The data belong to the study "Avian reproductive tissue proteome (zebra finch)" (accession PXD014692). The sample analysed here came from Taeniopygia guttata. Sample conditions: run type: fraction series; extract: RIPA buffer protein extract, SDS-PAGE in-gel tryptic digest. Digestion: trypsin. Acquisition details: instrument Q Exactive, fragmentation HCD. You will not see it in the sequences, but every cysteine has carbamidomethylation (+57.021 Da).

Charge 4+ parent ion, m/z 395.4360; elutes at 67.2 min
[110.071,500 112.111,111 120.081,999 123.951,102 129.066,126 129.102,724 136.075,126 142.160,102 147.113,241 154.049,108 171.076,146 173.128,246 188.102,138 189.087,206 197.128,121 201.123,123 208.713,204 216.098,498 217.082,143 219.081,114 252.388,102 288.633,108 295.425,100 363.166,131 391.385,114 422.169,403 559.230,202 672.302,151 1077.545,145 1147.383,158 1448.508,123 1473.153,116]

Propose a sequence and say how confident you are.
1. NTFSQLSELHCDK: 0.99

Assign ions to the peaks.
147.113 [y1] | 422.169 [y3] | 559.230 [y4] | 216.098 [b2] | 363.166 [b3] | 129.102 [y1-H2O] | 188.102 [a2] | 173.128 [int. LS-CO] | 189.087 [int. SE-CO] | 201.123 [int. LS] | 217.082 [int. SE] | 110.071 [imm(H)] | 120.081 [imm(F)]

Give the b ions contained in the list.
b2 and b3.

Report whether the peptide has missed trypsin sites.
No.

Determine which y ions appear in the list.
y1, y3 and y4.